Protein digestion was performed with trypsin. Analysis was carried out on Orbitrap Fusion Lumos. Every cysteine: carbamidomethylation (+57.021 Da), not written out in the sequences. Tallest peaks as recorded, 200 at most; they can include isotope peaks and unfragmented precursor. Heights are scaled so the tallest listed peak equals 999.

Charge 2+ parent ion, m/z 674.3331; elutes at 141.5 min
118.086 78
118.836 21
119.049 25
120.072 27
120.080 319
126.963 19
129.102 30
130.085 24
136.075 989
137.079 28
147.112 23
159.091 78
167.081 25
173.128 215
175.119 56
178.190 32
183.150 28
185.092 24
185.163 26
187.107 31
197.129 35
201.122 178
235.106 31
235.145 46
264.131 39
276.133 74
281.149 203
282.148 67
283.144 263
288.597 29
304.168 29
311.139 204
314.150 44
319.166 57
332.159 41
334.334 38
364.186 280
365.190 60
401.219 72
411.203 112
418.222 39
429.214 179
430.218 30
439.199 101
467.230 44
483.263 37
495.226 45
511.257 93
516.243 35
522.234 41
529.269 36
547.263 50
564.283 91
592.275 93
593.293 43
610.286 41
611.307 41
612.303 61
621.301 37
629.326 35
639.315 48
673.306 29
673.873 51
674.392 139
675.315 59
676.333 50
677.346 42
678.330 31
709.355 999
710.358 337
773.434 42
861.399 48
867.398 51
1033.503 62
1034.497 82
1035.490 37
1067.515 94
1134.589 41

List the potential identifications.
SIYFQPPSFYV
Reliability: 0.99

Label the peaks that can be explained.
y6 (709.355), immonium Y (136.075), y6 13C (710.358), immonium F (120.080), b3 (364.186), int(YF-CO) (283.144), a2 (173.128), int(YF) (311.139), y2 (281.149), int(PPSF) (429.214), b2 (201.122), int(YFQ) (439.199), b9 (1067.515), b4 (511.257), int(PPSFY) (592.275), y1 (118.086), int(FQ) (276.133), y5 (612.303), b3 13C (365.190), b5 (639.315), int(PSFY) (495.226), int(PSF-H2O) (314.150), int(PSF) (332.159), b5-H2O (621.301), a4 (483.263), int(SF) (235.106), int(PPSF) 13C (430.218), immonium Y 13C (137.079), int(PS-H2O) (167.081), int(PS) (185.092)

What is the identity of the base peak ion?
The m/z 709.355 peak is y6, meaning the last 6 residues (PPSFYV), charge 1+.

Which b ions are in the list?
b2, b3, b4, b5 and b9.